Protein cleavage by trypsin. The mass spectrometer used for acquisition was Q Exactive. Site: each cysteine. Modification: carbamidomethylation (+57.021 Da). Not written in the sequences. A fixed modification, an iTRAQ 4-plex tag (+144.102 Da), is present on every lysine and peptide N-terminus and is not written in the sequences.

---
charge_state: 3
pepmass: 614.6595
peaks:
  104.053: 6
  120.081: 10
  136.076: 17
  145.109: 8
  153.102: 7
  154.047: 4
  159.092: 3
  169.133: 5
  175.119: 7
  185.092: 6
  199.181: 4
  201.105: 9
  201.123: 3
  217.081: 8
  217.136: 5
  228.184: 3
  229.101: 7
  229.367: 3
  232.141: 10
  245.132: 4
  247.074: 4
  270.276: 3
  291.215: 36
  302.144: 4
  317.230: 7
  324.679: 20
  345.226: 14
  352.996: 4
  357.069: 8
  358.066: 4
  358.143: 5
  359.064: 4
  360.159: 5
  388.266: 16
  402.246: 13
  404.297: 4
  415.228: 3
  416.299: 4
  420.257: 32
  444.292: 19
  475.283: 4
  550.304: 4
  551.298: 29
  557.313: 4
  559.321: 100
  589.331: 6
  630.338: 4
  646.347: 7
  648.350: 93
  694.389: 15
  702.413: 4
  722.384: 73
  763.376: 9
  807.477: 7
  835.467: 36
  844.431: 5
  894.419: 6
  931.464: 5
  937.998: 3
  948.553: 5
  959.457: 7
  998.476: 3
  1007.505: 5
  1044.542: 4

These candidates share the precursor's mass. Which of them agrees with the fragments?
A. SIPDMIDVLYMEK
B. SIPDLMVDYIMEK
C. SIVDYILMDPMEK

SIVDYILMDPMEK, labeled C. Matches (b and y ions) = 6 for A, 6 for B and 15 for C.

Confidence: firm
Interpreted peaks:
- 291.22: y1
- 420.26: y2
- 551.30: y3
- 648.35: y4
- 324.68: y4^2+
- 763.38: y5
- 894.42: y6
- 1007.51: y7
- 232.14: b1
- 345.23: b2
- 444.29: b3
- 559.32: b4
- 722.38: b5
- 835.47: b6
- 948.55: b7
- 402.25: y2-H2O
- 630.34: y4-H2O
- 317.23: a2
- 416.30: a3
- 694.39: a5
- 807.48: a6
- 201.11: PM-CO internal
- 217.14: LM-CO internal
- 229.10: PM internal
- 245.13: LM internal
- 247.07: MD internal
- 358.14: PME internal
- 360.16: LMD internal
- 104.05: imm M
- 136.08: imm Y
- 145.11: intact tag